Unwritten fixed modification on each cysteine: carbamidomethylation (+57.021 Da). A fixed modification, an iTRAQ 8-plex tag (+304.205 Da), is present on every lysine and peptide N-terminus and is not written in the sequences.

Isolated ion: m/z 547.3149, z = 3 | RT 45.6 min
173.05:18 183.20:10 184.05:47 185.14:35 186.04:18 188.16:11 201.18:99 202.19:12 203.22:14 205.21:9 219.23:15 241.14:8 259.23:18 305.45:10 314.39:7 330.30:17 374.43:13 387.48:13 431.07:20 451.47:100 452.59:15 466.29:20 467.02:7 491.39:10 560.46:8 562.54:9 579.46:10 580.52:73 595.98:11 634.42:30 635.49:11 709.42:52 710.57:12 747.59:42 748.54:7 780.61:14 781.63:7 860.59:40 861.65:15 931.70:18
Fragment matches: 374.43 -> b4^2+; 431.07 -> b5^2+; 451.47 -> y1; 452.59 -> y1 isotope; 466.29 -> b6^2+; 562.54 -> y2-18; 580.52 -> y2; 634.42 -> b3; 635.49 -> b3 isotope; 709.42 -> y3; 710.57 -> y3 isotope; 747.59 -> b4; 748.54 -> b4 isotope; 780.61 -> y4; 781.63 -> y4 isotope; 860.59 -> b5; 861.65 -> b5 isotope; 931.70 -> b6
Best candidate: AEELLAEEK
Estimated probability: 99%
Theoretical neutral mass: 1638.9290 Da
Precursor error: -3.7 ppm
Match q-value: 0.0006
Neutral mass: 1638.923 Da

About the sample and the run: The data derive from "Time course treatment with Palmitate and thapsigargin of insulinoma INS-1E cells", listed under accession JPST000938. The biological material was derived from Rattus rattus. Experimental condition: material: INS-1E insulinoma cells; strain: INS-1E. Proteins were cut into peptides with trypsin. Precursors were fragmented using CID; instrument: LTQ Orbitrap Velos. Fragment masses are of low resolution, good to about 0.5 m/z.